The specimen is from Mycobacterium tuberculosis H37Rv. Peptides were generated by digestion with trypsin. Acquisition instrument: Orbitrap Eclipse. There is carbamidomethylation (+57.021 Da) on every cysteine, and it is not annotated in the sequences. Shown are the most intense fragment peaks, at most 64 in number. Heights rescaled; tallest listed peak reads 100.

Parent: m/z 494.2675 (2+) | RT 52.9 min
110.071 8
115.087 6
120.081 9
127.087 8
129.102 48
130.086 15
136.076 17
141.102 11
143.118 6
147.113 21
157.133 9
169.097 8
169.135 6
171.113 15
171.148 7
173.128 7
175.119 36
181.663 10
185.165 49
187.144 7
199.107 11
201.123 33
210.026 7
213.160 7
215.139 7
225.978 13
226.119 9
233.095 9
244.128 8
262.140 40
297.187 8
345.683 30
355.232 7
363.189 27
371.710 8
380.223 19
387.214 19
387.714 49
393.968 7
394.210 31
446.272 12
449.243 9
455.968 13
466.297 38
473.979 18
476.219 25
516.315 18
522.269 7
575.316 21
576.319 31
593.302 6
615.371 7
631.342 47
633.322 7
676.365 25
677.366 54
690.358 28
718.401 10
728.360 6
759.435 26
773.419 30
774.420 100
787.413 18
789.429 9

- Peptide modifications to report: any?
  No, none.

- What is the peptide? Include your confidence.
  VTPPAAFER
Match probability: 99%
Could also be: nothing close

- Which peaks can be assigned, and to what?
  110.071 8 ?
115.087 6 ?
120.081 9 imm F
127.087 8 ?
129.102 48 ?
130.086 15 ?
136.076 17 ?
141.102 11 ?
143.118 6 ?
147.113 21 ?
157.133 9 ?
169.097 8 ?
169.135 6 ?
171.113 15 ?
171.148 7 ?
173.128 7 a2
175.119 36 y1
181.663 10 ?
185.165 49 ?
187.144 7 ?
199.107 11 ?
201.123 33 b2
210.026 7 ?
213.160 7 ?
215.139 7 ?
225.978 13 ?
226.119 9 ?
233.095 9 ?
244.128 8 ?
262.140 40 ?
297.187 8 ?
345.683 30 y6^2
355.232 7 ?
363.189 27 ?
371.710 8 ?
380.223 19 ?
387.214 19 ?
387.714 49 ?
393.968 7 ?
394.210 31 y7^2
446.272 12 ?
449.243 9 ?
455.968 13 ?
466.297 38 ?
473.979 18 ?
476.219 25 ?
516.315 18 ?
522.269 7 y4
575.316 21 ?
576.319 31 ?
593.302 6 y5
615.371 7 ?
631.342 47 ?
633.322 7 ?
676.365 25 ?
677.366 54 ?
690.358 28 y6
718.401 10 ?
728.360 6 ?
759.435 26 ?
773.419 30 ?
774.420 100 ?
787.413 18 y7
789.429 9 ?
Another precursor seems to contribute: VIPTESALR [z=2] - 213.160: b2, 446.272: y4, 575.316: y5, 676.365: y6, 773.419: y7